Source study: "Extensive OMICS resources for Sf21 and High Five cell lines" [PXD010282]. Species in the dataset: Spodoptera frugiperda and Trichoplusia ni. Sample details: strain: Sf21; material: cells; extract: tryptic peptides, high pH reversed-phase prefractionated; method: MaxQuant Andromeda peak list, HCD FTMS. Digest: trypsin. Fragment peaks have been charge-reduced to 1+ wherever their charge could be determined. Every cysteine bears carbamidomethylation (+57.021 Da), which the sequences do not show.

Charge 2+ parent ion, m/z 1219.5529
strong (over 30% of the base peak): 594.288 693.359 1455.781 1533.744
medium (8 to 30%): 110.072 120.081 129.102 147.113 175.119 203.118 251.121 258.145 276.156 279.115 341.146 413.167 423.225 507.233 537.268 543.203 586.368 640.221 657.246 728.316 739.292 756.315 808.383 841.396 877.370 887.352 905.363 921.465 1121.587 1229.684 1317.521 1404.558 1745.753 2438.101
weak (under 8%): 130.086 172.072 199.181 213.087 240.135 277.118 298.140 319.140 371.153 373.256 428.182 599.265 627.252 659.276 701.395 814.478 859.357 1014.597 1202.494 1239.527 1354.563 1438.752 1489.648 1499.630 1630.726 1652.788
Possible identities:
* FMIDCTHPAEDSILDVGNFEK - 99%
Mods: only the fixed ones | Chemical formula: C106H160N26O36S2 | Theoretical neutral mass: 2437.0930 Da | Error: -0.7 ppm | Explained intensity: 58% | Backbone bonds with an ion: 14 of 20 | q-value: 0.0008 | Species: Spodoptera frugiperda
Matched peaks:
110.072	Imm-H
120.081	Imm-F
129.102	y1-H2O
130.086	y1-NH3
147.113	y1
172.072	internal GN
251.121	a2
258.145	y2-H2O
276.156	y2
277.118	internal FE
279.115	b2
298.140	internal PAE
319.140	internal GNF
413.167	internal PAED
423.225	y3
507.233	b4
537.268	y4
594.288	y5
693.359	y6
808.383	y7
877.370	a7
887.352	b7-H2O
905.363	b7
921.465	y8
1121.587	y10
1202.494	b10
1317.521	b11
1404.558	b12
1499.630	b13-H2O
1533.744	y14
1630.726	b14
1652.788	y15-H2O
1745.753	b15
2438.101	parent